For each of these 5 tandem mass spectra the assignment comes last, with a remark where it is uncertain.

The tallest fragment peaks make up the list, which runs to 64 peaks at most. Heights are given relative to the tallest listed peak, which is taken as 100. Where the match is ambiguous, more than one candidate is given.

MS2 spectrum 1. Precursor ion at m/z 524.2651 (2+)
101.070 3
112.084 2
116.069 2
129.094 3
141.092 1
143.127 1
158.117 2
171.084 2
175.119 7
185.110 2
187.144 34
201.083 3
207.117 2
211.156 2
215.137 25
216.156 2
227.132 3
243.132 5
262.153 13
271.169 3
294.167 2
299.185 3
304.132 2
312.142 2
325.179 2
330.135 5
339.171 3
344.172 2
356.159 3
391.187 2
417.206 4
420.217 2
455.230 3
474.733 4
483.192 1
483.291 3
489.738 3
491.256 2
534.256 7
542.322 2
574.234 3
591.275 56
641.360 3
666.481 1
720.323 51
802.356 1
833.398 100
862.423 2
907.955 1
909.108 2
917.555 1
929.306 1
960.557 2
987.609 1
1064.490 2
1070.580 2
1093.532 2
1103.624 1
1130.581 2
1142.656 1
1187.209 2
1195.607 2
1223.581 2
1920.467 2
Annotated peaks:
y1 +R: 175.119
y2 +S: 262.153
y5 +QSN: 591.275
y6 +E: 720.323
y7 +L: 833.398
y7^2: 417.206
b2 +TI: 215.137
a2: 187.144
LE internal: 243.132
imm. Q: 101.070
ID: TILEQSNSR
P(correct): 0.65

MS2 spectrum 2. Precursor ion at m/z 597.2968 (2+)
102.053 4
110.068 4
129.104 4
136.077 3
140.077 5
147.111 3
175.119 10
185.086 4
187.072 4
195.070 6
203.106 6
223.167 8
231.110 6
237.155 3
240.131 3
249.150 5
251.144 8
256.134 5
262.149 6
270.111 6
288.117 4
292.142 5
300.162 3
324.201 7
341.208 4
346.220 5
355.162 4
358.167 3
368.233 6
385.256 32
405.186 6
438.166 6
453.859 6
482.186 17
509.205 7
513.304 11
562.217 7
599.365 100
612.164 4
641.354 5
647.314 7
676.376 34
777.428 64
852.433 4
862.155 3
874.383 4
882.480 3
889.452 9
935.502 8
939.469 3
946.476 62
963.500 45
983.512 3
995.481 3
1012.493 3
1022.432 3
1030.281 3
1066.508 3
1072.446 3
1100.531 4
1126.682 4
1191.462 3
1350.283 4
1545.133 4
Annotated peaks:
y1 +R: 175.119
y3 +PL: 385.256
y4 +Q: 513.304
y5 +Y: 676.376
y6 +T: 777.428
y8 +GE: 963.500
b3 +ETG: 288.117
y3-NH3: 368.233
y7-NH3: 889.452
y8-NH3: 946.476
b3-H2O: 270.111
a2: 203.106
GE internal: 187.072
imm. Y: 136.077
ID: ETGETYQPLR
P(correct): 0.90

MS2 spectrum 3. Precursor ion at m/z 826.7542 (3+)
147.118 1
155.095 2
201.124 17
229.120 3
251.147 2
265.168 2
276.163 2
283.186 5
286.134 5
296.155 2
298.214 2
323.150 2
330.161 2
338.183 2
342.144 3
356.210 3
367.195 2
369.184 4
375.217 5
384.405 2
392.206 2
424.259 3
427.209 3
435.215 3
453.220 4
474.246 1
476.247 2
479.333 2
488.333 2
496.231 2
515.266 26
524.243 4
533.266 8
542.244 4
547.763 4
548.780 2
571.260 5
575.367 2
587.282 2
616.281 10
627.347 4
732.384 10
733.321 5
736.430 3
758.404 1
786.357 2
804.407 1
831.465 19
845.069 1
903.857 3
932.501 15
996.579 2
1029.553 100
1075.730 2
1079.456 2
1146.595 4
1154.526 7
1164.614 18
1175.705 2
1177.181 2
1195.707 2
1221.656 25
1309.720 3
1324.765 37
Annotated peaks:
y6: 732.384
y8 +TV: 932.501
y9 +P: 1029.553
y15^2: 831.465
b2 +DI: 229.120
a2: 201.124
IHS internal: 338.183
ID: DIGPGVYDIHSPVVPTVDEIVEK
P(correct): 0.90

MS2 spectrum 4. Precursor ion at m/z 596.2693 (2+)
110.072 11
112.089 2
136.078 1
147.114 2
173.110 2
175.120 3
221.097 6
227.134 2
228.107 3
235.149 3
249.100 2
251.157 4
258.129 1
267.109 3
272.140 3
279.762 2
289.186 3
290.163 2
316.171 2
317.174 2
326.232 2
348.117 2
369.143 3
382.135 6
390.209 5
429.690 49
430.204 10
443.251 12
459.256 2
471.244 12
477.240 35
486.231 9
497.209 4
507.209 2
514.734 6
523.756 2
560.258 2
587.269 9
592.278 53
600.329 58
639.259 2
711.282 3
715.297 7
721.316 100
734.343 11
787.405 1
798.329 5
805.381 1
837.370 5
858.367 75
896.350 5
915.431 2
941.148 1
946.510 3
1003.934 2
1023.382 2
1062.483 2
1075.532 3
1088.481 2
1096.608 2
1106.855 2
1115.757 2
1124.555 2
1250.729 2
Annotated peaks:
y1 +R: 175.120
y3 +TN: 390.209
y4 +S: 477.240
y5 +D: 592.278
y6 +E: 721.316
y7 +H: 858.367
y7^2: 429.690
y8^2 +I: 486.231
y9^2 +G: 514.734
b4: 471.244
b6 +ED: 715.297
y2-NH3: 272.140
b3-H2O: 316.171
precursor-H2O^2: 587.269
HE-H2O internal: 249.100
HE internal: 267.109
HED internal: 382.135
imm. H: 110.072
imm. Y: 136.078
ID: YGIHEDSTNR
P(correct): 0.98

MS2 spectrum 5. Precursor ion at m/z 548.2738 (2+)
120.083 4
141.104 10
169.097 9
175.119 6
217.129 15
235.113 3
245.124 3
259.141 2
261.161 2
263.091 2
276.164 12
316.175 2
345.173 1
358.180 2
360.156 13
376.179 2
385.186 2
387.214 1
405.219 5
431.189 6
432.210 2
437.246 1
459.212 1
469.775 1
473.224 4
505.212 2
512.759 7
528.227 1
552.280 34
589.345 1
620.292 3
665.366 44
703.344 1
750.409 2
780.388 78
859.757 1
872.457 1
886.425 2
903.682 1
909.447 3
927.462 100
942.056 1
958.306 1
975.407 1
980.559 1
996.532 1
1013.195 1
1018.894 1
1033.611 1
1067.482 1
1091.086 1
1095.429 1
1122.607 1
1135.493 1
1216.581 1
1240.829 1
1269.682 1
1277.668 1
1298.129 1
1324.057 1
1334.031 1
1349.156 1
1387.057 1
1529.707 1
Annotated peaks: nothing assigned
ID: no reliable match

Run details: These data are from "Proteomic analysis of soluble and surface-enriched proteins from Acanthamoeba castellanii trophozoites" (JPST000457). Trophozoite soluble and surface-enriched protein fractions separated by SDS-PAGE; excised bands in-gel digested; peptides analysed by nanoESI LC-MS/MS. Proteins were proteolysed with trypsin.